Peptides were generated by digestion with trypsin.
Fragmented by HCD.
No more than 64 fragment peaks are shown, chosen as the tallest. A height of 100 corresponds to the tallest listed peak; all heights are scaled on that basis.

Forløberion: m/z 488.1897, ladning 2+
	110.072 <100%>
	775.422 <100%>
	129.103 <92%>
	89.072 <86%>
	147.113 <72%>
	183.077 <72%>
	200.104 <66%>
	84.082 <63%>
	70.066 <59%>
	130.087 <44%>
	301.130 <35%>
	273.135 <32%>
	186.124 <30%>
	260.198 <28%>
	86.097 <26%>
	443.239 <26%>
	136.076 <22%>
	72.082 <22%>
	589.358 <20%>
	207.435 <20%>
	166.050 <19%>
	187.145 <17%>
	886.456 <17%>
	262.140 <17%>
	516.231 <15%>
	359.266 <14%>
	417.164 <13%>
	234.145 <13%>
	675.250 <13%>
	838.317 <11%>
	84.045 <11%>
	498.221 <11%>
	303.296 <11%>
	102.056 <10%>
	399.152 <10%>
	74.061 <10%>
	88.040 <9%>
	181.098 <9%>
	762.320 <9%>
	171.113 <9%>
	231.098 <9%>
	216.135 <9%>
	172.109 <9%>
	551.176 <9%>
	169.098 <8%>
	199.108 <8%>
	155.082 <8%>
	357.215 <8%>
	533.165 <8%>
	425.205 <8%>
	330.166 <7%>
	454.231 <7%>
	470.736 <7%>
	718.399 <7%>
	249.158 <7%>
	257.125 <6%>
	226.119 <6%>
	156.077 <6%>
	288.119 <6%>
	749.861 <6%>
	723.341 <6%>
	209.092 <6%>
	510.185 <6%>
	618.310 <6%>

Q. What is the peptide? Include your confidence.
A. HYC[+45.9877]TYDK [confident, 99%]

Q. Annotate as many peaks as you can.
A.
y1: 147.113
y2: 262.140
y3: 425.205
y5: 675.250
y6: 838.317
b2: 301.130
b4: 551.176
y1-H2O: 129.103
y1-NH3: 130.087
b4-H2O: 533.165
a2: 273.135
Imm-T: 74.061
Imm-K-NH3: 84.082
Imm-D: 88.040
Imm-H: 110.072
Imm-Y: 136.076

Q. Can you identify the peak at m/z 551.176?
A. What appears at m/z 551.176 is b4, namely the first 4 residues (HYCT), charge 1+.

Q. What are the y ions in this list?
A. y1, y2, y3, y5 and y6.

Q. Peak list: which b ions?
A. b2 and b4.